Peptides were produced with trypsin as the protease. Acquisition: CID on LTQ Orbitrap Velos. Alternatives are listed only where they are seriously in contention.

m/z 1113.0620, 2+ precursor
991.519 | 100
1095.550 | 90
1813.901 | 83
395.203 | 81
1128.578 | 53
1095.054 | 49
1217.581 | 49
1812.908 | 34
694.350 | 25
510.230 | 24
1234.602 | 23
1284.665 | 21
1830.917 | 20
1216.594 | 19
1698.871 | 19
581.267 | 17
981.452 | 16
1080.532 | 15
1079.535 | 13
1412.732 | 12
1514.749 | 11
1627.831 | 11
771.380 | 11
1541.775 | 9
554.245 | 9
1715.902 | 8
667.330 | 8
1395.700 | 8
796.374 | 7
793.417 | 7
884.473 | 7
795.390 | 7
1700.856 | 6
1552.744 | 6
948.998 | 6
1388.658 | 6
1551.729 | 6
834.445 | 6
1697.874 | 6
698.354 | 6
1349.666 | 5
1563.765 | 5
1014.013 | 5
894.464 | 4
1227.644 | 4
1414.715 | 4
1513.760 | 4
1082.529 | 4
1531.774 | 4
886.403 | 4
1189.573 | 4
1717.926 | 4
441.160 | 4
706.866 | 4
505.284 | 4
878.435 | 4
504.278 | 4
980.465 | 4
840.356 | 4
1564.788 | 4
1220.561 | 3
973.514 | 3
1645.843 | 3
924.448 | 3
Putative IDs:
1. QAEELLEQGVHPTVIAN(deam)GYR: very strong
Mods: deamidation on N17
Calculated monoisotopic mass: 2224.1124 Da
Mass error: -1.3 ppm
Intensity explained: 77%
Bonds covered: 14 of 19
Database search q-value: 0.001
Interpreted peaks: 395.20 -> y3, 441.16 -> b4-NH3, 510.23 -> y4, 554.25 -> b5-NH3, 581.27 -> y5, 667.33 -> b6-NH3, 694.35 -> y6, 698.35 -> y13-NH3++, 706.87 -> y13++, 771.38 -> y14++, 793.42 -> y7, 795.39 -> b7-H2O, 796.37 -> b7-NH3, 884.47 -> y16++, 894.46 -> y8, 949.00 -> y17++, 973.51 -> y9-H2O, 980.47 -> b9-H2O, 981.45 -> b9-NH3, 991.52 -> y9, 1079.54 -> b10-H2O, 1080.53 -> b10-H2O iso1, 1128.58 -> y10, 1216.59 -> b11-H2O, 1217.58 -> b11-NH3, 1227.64 -> y11, 1234.60 -> b11, 1284.67 -> y12, 1395.70 -> y13-NH3, 1412.73 -> y13, 1513.76 -> b14-H2O, 1514.75 -> b14-NH3, 1531.77 -> b14, 1541.78 -> y14, 1627.83 -> b15-NH3, 1697.87 -> b16-H2O, 1698.87 -> b16-NH3, 1715.90 -> b16, 1812.91 -> b17-H2O, 1813.90 -> b17-NH3, 1830.92 -> b17